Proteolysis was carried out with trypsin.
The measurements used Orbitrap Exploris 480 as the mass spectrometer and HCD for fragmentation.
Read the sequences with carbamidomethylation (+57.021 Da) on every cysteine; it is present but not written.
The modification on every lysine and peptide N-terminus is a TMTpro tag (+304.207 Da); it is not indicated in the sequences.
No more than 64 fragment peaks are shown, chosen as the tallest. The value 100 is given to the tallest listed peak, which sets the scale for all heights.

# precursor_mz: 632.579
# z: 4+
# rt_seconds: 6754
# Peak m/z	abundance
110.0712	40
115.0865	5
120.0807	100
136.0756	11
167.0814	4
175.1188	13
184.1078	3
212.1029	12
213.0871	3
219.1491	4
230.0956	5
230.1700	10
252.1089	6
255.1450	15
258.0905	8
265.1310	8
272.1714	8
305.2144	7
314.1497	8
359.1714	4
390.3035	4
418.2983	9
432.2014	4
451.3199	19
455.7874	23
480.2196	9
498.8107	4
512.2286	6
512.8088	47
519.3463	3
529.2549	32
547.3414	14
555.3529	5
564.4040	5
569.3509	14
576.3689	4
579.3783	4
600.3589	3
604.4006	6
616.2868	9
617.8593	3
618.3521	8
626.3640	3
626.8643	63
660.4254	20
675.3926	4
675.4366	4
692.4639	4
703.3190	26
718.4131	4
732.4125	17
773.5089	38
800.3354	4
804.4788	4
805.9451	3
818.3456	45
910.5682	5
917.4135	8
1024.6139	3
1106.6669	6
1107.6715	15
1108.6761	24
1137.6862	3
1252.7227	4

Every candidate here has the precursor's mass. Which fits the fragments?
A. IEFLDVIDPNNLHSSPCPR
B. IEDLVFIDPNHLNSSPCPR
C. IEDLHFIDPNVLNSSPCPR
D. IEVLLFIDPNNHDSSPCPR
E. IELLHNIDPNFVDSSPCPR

E, peptide IELLHNIDPNFVDSSPCPR. In terms of matched b and y ions, the counts are 9 for A, 9 for B, 9 for C, 10 for D and 24 for E.

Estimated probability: 99%
Ions assigned:
mz,ion
110.0712,immonium H
120.0807,immonium F
175.1188,y1
184.1078,int. PN-CO
212.1029,int. PN
213.0871,int. DP
230.0956,int. PC-CO
252.1089,int. HN
255.1450,y2-NH3
258.0905,int. PC
265.1310,y4++
272.1714,y2
305.2144,cleaved tag
359.1714,int. PNF
390.3035,a1
418.2983,b1
432.2014,y3
455.7874,b5++
480.2196,int. HNID
512.2286,y4-NH3
512.8088,b6++
519.3463,a2
529.2549,y4
547.3414,b2
569.3509,b7++
616.2868,y5
617.8593,b8-H2O++
618.3521,b8-NH3++
626.8643,b8++
660.4254,b3
675.3926,b9++
703.3190,y6
732.4125,b10++
773.5089,b4
800.3354,y7-H2O
805.9451,b11++
818.3456,y7
910.5682,b5
917.4135,y8
1024.6139,b6
1137.6862,b7
1252.7227,b8